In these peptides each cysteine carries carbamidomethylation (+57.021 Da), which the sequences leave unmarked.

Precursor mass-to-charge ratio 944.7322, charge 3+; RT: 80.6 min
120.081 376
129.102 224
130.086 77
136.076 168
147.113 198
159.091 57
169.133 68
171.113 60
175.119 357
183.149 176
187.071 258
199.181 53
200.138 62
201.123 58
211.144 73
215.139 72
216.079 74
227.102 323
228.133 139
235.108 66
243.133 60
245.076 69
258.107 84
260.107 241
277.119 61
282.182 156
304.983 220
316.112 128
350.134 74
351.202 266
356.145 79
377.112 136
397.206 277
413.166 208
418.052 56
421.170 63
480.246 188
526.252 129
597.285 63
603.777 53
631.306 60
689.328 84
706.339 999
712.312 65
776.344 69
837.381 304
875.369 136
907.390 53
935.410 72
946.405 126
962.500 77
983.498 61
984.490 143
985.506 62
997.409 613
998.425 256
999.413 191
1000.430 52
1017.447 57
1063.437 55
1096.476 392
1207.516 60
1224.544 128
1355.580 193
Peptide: ADEPIADYAAMDDVMQVCMPEEGFK
Posterior probability: 99%
PTMs: only the fixed ones; Formula: C120H182N28O43S4; Calculated mass: 2831.1798 Da; Precursor mass error: -1.8 ppm; Source protein: Ubiquitin carboxyl-terminal hydrolase 48 (Usp48, Q3V0C5); Location: 1021-1045; Taxon: Mus musculus; Measured neutral mass: 2831.175 Da
Assigned peaks:
mz,ion
120.081,Imm-F
129.102,y1-H2O
130.086,y1-NH3
136.076,Imm-Y
147.113,y1
183.149,int. PI-CO
187.071,b2
200.138,int. QV-CO
211.144,int. PI
227.102,int. EP
228.133,int. QV
235.108,int. YA
245.076,int. DE
260.107,int. MQ
282.182,int. PIA
316.112,b3
350.134,int. ADY
351.202,y3
356.145,int. PEE
397.206,int. PIAD
413.166,b4
421.170,int. ADYA
480.246,y4
526.252,b5
597.285,b6
631.306,int. PIADYA
706.339,y6
712.312,b7
776.344,y13-H2O 2+
837.381,y7
875.369,b8
946.405,b9
997.409,y8
1017.447,b10
1096.476,y9
1207.516,y10-NH3
1224.544,y10
1355.580,y11

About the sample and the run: The sample analysed here came from Mus musculus. Recorded for this sample: material: male germ cells; time: round spermatids; fraction: fraction 1. Proteolysis was carried out with trypsin. The mass spectrometer used was Q Exactive HF, with HCD as the fragmentation method.